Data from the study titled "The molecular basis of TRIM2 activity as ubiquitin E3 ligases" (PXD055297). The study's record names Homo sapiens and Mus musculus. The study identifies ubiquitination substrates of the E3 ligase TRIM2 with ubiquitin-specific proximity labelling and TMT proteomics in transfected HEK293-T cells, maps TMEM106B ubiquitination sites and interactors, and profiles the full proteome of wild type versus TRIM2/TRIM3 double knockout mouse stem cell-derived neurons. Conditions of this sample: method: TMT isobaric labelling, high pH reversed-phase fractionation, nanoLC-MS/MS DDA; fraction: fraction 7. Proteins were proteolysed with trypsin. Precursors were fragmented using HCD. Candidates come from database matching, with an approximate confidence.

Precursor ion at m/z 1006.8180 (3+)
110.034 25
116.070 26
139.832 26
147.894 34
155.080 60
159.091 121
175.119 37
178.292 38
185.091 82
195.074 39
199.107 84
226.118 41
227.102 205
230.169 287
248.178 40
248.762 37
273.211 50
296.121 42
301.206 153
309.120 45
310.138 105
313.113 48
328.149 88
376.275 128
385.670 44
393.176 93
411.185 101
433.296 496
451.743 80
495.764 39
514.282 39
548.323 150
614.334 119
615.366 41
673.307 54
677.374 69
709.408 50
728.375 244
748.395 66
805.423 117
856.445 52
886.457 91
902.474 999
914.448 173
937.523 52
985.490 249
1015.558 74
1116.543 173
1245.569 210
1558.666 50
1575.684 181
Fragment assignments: y7 = 902.474; y2 = 433.296; intact tag = 230.169; b7 = 985.490; b5 = 728.375; b9 = 1245.569; int PE = 227.102; b13 = 1575.684; b6 = 914.448; b8 = 1116.543; b1 = 301.206; y3 = 548.323; y1 = 376.275; Imm-W = 159.091; b4 = 614.334; y6 = 805.423; int PET-H2O = 310.138; a6 = 886.457; int PET = 328.149; int PE-CO = 199.107; int PS = 185.091; y7++ = 451.743; y8 = 1015.558; y4 = 677.374; y5 = 748.395; int PG = 155.080; a1 = 273.211; b13-NH3 = 1558.666; int PGA = 226.118
Peptide matches:
- (+229.16)-APSENWAMEGGTDPETTLPGAEDGK(+229.16) - very strong, 99%
Chemical formula: C123[13C]8H202N30[15N]2O47S
Monoisotopic mass: 3017.4330 Da
Bond coverage: 16 of 24
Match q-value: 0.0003
Protein match: DNA (cytosine-5)-methyltransferase 1 (Dnmt1, P13864)
Protein's organism: Mus musculus
Observed mass: 3017.432 Da
Order not fixed by the main ion series: P2-E4, G10-D13, P14-T17